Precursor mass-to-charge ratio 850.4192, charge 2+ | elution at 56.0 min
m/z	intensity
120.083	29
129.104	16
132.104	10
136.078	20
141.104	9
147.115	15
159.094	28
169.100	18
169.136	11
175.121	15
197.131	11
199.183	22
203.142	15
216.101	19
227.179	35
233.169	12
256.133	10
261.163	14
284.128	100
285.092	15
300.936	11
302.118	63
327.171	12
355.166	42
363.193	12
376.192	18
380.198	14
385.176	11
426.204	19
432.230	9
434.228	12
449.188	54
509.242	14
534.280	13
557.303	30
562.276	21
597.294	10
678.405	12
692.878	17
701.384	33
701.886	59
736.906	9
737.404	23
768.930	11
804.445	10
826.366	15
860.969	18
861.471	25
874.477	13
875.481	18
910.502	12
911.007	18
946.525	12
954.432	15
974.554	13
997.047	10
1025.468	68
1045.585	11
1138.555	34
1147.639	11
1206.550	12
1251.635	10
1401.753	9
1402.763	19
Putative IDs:
1. WDFLIAQNDYASEK (highly likely)
Modifications: none
Chemical formula: C78H110N18O25
Calculated monoisotopic mass: 1698.7890 Da
Bonds covered: 10 of 13
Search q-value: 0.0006
Source protein: CDP-glycerol glycerophosphotransferase family protein (CNY62_04720, A0A1D2KKA5)
Organism: Brochothrix thermosphacta
Neutral mass: 1698.824 Da
Peak identities: imm F 120.083; y1-H2O 129.104; imm Y 136.078; y1 147.115; imm W 159.094; b2 302.118; y3 363.193; int DFL 376.192; y4 434.228; b3 449.188; a4 534.280; b4 562.276; y5 597.294; y7 826.366; y8 954.432; y9 1025.468; y10 1138.555; y11 1251.635

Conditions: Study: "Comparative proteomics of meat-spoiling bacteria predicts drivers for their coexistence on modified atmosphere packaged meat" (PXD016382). Recorded for this sample: material: bacterial cells; medium: meat simulation medium; time: exponential growth phase. The proteins were cleaved with trypsin. Instrument: Q Exactive HF-X, HCD.